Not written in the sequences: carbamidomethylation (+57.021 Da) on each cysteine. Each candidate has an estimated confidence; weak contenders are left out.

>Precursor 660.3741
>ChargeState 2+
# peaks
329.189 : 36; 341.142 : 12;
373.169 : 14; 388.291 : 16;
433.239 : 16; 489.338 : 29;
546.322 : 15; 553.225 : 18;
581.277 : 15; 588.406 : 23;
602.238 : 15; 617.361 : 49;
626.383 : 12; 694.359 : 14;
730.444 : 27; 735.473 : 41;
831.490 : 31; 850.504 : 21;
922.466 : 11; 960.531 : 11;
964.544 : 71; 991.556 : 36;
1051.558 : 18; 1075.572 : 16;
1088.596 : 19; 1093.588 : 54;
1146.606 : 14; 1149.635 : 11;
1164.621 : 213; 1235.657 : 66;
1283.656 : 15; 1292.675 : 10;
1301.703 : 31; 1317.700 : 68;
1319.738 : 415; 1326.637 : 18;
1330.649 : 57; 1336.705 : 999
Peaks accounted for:
- 329.189: y3
- 581.277: y5
- 694.359: y6
- 922.466: y8
- 1149.635: y10
- 626.383: b6
- 991.556: b9
- 1088.596: b10
- 1319.738: precursor
What it could be:
1. GIVKDIIHDPGR (0.90)
Modifications: none | Elemental formula: C58H98N18O17 | Theoretical neutral mass: 1318.7357 Da | Matched intensity: 22% | Cleavages seen: 6 of 11 | Measured neutral mass: 1318.734 Da | Stretches of unproven order: G1-I2, V3-K4, D5-I6, H8-D9, G11-R12

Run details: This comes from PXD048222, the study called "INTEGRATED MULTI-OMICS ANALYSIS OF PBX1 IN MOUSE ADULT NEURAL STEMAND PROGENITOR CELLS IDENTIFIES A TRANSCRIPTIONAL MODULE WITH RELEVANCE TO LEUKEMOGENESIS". Source organism: Mus musculus. Enzyme: trypsin. The peptides were measured on timsTOF Pro 2. Where isotope peaks gave a fragment's charge, it was converted to its singly charged m/z.